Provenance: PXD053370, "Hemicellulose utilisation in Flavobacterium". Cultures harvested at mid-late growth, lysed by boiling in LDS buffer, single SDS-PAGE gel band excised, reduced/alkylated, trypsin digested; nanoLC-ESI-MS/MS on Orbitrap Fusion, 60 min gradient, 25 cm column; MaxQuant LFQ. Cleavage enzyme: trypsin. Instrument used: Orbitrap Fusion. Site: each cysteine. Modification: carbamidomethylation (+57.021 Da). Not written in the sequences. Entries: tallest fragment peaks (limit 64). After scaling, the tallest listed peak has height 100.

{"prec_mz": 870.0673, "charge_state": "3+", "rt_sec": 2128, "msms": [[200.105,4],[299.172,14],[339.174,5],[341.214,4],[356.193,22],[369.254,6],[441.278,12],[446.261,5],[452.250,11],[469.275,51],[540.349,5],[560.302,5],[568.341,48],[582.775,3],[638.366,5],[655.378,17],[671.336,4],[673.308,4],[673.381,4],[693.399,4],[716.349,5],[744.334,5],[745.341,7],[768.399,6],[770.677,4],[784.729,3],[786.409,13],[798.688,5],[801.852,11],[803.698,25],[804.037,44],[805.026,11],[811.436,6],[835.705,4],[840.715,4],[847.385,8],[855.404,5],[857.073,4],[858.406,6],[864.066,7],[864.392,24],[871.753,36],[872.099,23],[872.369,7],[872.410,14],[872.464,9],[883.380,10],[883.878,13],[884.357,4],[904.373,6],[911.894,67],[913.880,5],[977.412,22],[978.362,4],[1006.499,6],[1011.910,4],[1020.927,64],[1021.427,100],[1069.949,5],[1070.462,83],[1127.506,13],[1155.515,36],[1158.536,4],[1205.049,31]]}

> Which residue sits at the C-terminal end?
Lysine, symbol K.

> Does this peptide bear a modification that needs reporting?
No reportable modification.

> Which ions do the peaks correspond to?
- y4, 446.261
- y5 +N, 560.302
- y6 +L, 673.381
- y13²⁺, 744.334
- y14²⁺ +D, 801.852
- y15²⁺ +Y, 883.380
- y16²⁺ +G, 911.894
- y17²⁺ +M, 977.412
- y18²⁺ +S, 1020.927
- y19²⁺ +V, 1070.462
- y21²⁺ +GI, 1155.515
- y21³⁺, 770.677
- y22²⁺ +V, 1205.049
- y22³⁺, 803.698
- b2 +AQ, 200.105
- b3 +V, 299.172
- b4 +G, 356.193
- b5 +I, 469.275
- b6 +V, 568.341
- b7 +S, 655.378
- b8 +M, 786.409
- b10 +GY, 1006.499
- y18-H2O²⁺, 1011.910
- b5-NH3, 452.250
- b8-H2O, 768.399
- a5, 441.278
- a6, 540.349
- precursor-H2O³⁺, 864.066
- precursor-NH3³⁺, 864.392
- y22³⁺ M+1, 804.037
- y15²⁺ M+1, 883.878
- y18²⁺ M+1, 1021.427

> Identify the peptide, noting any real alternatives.
AQVGIVSMGYDGNTCNMHLNDLAK
Assignment confidence: high